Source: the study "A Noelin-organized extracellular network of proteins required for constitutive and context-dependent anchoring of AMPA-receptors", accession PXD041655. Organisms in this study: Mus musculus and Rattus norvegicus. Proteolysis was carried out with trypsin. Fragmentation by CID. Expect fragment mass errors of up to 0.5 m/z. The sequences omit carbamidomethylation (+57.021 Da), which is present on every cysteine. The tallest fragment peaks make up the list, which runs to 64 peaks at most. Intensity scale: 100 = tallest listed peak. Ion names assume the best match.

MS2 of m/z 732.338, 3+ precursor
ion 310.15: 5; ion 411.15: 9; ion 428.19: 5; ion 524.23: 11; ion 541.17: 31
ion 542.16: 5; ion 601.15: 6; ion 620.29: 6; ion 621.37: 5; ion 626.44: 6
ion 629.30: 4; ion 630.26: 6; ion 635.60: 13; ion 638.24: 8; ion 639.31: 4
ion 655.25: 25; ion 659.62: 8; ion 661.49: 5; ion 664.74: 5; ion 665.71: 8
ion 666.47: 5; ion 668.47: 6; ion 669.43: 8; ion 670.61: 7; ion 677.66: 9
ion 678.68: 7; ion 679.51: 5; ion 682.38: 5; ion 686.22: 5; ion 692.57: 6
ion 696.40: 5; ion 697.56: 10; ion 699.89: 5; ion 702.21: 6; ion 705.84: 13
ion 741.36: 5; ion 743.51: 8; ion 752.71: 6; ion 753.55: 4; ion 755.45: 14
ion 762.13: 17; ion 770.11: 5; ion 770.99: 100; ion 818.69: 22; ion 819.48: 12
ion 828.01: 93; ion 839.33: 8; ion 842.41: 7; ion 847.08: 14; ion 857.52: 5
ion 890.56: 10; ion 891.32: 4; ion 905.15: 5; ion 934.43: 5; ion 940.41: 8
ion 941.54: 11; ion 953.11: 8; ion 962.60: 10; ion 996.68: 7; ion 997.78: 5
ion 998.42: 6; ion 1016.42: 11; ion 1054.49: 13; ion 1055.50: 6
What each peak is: 310.15 (y2+), 411.15 (y3+), 629.30 (y5+), 940.41 (y8+), 1054.49 (y9+), 635.60 (y11++), 770.99 (y14++), 828.01 (y15++), 941.54 (y17++), 428.19 (b4+), 541.17 (b5+), 655.25 (b6+), 839.33 (b8+), 524.23 (b5-NH3+), 638.24 (b6-NH3+), 1016.42 (b19-H2O++ or b19-NH3++), 542.16 (b5+ iso1), 639.31 (b6-NH3+ iso1), 1055.50 (y9+ iso1)
Suggested sequence: NAQNINPSSSQNS(-h2o)QNFATYK (0.55); or NAQNINPSS(-h2o)SQNSQNFATYK (0.15); or NAQNINPSSS(-h2o)QNSQNFATYK (0.10)
Positional isomers that this scan does not fully resolve.
Neutral mass: 2193.992 Da